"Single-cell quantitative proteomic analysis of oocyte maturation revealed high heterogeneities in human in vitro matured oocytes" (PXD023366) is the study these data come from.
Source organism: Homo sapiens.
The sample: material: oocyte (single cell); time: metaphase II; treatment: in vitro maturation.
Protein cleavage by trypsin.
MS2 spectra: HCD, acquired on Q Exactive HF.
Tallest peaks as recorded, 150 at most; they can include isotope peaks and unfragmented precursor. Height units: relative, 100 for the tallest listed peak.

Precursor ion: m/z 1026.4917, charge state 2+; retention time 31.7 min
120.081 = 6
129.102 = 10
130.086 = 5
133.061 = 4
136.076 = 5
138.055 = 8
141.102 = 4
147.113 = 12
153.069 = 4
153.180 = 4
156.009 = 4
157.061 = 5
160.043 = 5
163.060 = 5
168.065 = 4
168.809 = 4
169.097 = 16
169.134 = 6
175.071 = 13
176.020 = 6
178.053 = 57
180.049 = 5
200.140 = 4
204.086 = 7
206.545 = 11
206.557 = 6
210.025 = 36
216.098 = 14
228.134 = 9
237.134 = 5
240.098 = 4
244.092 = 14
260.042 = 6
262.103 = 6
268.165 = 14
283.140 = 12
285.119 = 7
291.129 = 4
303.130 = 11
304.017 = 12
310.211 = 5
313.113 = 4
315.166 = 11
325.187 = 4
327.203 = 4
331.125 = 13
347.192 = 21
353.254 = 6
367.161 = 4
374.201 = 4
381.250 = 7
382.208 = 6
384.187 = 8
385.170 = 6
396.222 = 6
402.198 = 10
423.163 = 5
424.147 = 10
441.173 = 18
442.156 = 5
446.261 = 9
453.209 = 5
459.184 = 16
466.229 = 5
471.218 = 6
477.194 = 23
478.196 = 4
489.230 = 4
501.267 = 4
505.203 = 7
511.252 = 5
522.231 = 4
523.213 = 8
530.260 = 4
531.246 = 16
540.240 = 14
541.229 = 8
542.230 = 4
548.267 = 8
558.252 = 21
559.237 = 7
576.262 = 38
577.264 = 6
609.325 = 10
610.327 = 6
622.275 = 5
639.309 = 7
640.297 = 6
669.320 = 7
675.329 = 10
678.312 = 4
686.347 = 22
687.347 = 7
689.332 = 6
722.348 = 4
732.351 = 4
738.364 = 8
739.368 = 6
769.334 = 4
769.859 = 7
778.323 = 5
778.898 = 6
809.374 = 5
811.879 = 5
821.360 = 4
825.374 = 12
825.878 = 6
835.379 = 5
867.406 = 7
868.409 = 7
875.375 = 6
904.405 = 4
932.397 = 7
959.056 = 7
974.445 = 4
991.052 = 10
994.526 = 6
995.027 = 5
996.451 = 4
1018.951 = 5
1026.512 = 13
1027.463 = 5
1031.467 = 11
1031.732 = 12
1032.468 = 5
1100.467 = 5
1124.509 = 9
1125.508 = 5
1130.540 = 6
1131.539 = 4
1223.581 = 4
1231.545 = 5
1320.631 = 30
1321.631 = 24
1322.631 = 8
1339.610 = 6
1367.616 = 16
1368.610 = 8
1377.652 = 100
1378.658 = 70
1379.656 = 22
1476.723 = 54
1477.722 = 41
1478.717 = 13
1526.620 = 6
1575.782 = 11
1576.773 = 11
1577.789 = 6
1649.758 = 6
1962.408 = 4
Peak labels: 147.11 is y(1) +K, 347.19 is y(3) +AE, 446.26 is y(4) +V, 609.33 is y(5) +Y, 738.36 is y(6) +E, 867.41 is y(7) +E, 996.45 is y(8) +E, 1124.51 is y(9) +Q, 1223.58 is y(10) +V, 1320.63 is y(11) +P, 1377.65 is y(12) +G, 689.33 is y(12)^2, 1476.72 is y(13) +V, 1575.78 is y(14) +V, 175.07 is b(2) +SS, 262.10 is b(3) +S, 477.19 is b(5) +SQ, 576.26 is b(6) +V, 675.33 is b(7) +V, 732.35 is b(8) +G, 129.10 is y(1)-H2O, 130.09 is y(1)-NH3, 157.06 is b(2)-H2O, 244.09 is b(3)-H2O, 331.13 is b(4)-H2O, 459.18 is b(5)-H2O, 558.25 is b(6)-H2O, 559.24 is b(6)-NH3, 548.27 is a(6), 200.14 is internal QV-CO, 216.10 is internal SQ, 228.13 is internal QV, 285.12 is internal SSQ-H2O, 303.13 is internal SSQ, 315.17 is internal SQV, 325.19 is internal PVQ, 327.20 is internal QVV, 382.21 is internal GPVQ, 402.20 is internal SSQV, 136.08 is immonium Y, 478.20 is b(5)+i, 577.26 is b(6)+i, 610.33 is y(5)+i, 739.37 is y(6)+i, 868.41 is y(7)+i, 1125.51 is y(9)+i, 1321.63 is y(11)+i, 1322.63 is y(11)+2i, 1378.66 is y(12)+i, 1379.66 is y(12)+2i, 1477.72 is y(13)+i, 1478.72 is y(13)+2i, 1576.77 is y(14)+i, 1577.79 is y(14)+2i
Possible identities:
* SSSSQVVGPVQEEEYVAEK (0.99)
Modifications: none | Formula: C87H138N22O35 | Monoisotopic mass: 2050.9695 Da | Mass error: -0.3 ppm | Intensity explained: 52% | From protein: A-kinase anchor protein 1, mitochondrial (AKAP1, Q92667) | Location: 248-266 | Observed mass: 2050.969 Da | Order taken from the database: S4-Q5, A17-E18